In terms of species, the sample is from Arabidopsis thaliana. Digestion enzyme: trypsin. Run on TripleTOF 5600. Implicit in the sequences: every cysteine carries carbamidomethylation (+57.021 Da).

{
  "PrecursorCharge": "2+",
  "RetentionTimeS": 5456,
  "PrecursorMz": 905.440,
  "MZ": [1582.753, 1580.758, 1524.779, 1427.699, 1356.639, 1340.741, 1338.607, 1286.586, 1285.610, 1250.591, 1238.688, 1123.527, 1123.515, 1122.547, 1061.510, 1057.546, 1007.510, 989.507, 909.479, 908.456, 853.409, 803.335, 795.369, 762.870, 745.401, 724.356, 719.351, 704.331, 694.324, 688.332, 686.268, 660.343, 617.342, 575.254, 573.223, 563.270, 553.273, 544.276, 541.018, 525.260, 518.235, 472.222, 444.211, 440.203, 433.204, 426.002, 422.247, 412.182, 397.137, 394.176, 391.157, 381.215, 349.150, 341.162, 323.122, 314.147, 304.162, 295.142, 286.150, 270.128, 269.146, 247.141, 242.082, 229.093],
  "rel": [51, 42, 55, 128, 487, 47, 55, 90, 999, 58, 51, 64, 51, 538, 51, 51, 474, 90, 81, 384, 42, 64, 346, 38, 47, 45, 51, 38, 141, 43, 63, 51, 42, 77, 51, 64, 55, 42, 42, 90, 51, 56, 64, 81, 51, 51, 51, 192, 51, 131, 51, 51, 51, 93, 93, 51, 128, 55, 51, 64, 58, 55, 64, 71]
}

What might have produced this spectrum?
IDGPAAYDVLTNFEER, probability 99%

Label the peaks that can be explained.
y2-H2O at 286.150 | y2 at 304.162 | y3 at 433.204 | b6 at 525.260 | y9-NH3++ at 553.273 | b7 at 688.332 | y5 at 694.324 | y13++ at 762.870 | y6 at 795.369 | y7 at 908.456 | y8-H2O at 989.507 | y8 at 1007.510 | y9 at 1122.547 | y10 at 1285.610 | y11-H2O at 1338.607 | y11 at 1356.639 | y12 at 1427.699

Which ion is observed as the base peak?
The peak at m/z 1285.610 is y10: the last 10 residues (YDVLTNFEER), charge 1+.

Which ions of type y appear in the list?
y2, y3, y5, y6, y7, y8, y9, y10, y11, y12 and y13.

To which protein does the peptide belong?
Phospholipase D beta 1 (PLDBETA1, P93733), residues 674 to 689 (shared; other genes: 8).

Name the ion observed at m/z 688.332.
m/z 688.332 is identified as b7, representing the first 7 residues (IDGPAAY), charge 1+.